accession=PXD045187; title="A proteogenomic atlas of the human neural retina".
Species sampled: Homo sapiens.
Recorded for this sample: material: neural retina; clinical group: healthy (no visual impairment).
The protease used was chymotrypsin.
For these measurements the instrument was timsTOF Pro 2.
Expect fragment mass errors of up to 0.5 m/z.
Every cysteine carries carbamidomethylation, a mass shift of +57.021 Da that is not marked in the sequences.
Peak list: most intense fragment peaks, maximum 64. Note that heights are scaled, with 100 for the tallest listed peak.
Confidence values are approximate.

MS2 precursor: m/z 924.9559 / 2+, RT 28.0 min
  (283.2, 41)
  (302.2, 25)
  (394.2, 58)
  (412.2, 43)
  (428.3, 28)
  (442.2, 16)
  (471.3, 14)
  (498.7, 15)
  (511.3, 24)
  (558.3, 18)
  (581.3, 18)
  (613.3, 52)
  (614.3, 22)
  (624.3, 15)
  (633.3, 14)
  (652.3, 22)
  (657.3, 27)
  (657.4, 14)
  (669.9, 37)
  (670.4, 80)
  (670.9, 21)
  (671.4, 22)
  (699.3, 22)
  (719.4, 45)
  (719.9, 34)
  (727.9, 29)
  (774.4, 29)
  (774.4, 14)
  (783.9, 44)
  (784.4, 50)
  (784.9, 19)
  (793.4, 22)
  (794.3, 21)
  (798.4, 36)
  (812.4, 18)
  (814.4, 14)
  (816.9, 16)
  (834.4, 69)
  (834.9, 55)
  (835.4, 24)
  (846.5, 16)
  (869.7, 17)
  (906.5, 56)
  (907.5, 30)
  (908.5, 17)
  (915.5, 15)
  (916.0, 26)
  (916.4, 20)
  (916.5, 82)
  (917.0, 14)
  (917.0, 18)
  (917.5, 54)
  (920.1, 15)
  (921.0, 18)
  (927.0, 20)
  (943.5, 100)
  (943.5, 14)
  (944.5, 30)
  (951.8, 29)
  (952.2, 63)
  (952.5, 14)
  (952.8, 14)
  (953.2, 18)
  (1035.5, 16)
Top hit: STIPRMQEPGQIVETY
Match probability: 99%
Theoretical neutral mass: 1847.9087 Da; Error: -6.2 ppm; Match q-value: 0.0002; Order not shown by the fragments: S1-I3, P4-Q7, P9-Q11
Labelled peaks:
283.2  y2
302.2  b3
412.2  y3
511.3  y4
613.3  b11²⁺
624.3  y5
669.9  b12²⁺
719.4  b13²⁺
774.4  y13²⁺
783.9  b14²⁺
814.4  b7
834.4  b15²⁺
906.5  y8
907.5  y8+i
916.0  precursor-H2O²⁺
943.5  b8
1035.5  y9